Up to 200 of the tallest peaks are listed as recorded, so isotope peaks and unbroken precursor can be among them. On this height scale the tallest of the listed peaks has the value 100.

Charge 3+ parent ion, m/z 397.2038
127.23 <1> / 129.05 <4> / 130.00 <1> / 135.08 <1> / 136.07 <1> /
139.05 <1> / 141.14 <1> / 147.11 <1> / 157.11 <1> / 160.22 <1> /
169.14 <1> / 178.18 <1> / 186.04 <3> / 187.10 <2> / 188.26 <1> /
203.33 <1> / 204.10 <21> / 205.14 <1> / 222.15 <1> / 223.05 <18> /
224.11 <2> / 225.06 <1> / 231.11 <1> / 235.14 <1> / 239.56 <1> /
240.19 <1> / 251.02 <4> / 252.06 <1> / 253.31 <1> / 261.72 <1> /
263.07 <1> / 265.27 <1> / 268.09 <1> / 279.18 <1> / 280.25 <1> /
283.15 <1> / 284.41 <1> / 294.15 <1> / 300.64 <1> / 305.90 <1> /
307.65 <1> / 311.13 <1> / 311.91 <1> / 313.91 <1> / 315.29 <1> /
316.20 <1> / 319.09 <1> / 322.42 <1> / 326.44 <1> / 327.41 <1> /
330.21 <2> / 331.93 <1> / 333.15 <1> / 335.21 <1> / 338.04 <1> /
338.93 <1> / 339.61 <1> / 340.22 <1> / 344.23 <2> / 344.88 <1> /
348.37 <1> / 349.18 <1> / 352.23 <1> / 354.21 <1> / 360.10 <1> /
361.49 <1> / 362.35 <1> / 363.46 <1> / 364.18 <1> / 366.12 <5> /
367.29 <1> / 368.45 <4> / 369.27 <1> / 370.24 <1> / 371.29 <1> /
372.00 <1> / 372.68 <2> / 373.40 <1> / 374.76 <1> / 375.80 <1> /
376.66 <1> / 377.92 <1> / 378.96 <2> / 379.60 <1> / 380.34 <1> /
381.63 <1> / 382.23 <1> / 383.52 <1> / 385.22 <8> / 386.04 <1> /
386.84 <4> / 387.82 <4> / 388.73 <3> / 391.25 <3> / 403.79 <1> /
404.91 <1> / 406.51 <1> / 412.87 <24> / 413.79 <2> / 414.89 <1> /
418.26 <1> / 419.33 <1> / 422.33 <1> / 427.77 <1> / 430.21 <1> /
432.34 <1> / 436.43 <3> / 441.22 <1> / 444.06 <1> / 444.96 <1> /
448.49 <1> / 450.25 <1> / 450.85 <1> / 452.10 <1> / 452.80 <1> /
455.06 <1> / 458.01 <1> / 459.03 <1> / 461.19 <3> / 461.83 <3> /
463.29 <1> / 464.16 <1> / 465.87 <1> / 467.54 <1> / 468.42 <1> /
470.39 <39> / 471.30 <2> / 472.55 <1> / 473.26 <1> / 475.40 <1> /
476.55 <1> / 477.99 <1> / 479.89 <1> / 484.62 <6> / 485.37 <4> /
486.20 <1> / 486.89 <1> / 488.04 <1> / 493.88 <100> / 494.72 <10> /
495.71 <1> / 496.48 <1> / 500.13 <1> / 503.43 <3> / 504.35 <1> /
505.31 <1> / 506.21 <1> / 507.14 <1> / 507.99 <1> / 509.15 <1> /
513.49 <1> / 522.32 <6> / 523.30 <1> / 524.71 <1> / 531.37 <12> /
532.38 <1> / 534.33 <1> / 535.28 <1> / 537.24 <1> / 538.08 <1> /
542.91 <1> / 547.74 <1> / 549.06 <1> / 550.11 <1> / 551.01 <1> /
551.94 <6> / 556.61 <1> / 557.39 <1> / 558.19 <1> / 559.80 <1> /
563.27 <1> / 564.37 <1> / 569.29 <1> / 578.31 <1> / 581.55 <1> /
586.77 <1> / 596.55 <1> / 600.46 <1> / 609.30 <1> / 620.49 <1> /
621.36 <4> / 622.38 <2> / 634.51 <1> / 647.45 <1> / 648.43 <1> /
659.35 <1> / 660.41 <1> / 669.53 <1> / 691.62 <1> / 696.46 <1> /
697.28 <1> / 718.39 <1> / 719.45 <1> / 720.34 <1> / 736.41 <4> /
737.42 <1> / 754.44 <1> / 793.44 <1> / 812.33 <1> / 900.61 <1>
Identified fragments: 204.10 (y2+ +GK) | 531.37 (y5+ +IVD) | 344.23 (y6++ +R) | 412.87 (y7++ +H) | 470.39 (y8++ +D) | 551.94 (y9++ +Y) | 251.02 (b2+ +SY) | 366.12 (b3+ +D) | 386.84 (b6++ +HRI) | 436.43 (b7++ +V) | 493.88 (b8++ +D) | 522.32 (b9++ +G) | 129.05 (y1-H2O+) | 186.04 (y2-H2O+) | 461.19 (y8-H2O++) | 223.05 (a2+) | 391.25 (parent-H2O+++) | 367.29 (b3+ 13C) | 532.38 (y5+ 13C)
Hits:
- SYDHRIVDGK [99%]
Modifications: none
Chemical formula: C51H80N16O17
Error: +0.7 ppm
Cleavages seen: 9 of 9
Source protein: Dihydrolipoyllysine-residue succinyltransferase component of 2-oxoglutarate dehydrogenase complex (odhB, P16263)
Location: 385-394
Peptide ends: one end was not made by the enzyme
Order not shown by the fragments: none

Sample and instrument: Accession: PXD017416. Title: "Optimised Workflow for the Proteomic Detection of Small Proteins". The sample originates from Bacillus subtilis subsp. subtilis str. 168. Sample conditions: strain: 168 trp+; material: cells (intracellular proteins); extract: Lys-C digest; method: LTQ Orbitrap Elite, CID. Fragmentation used: CID. Expect fragment mass errors of up to 0.5 m/z.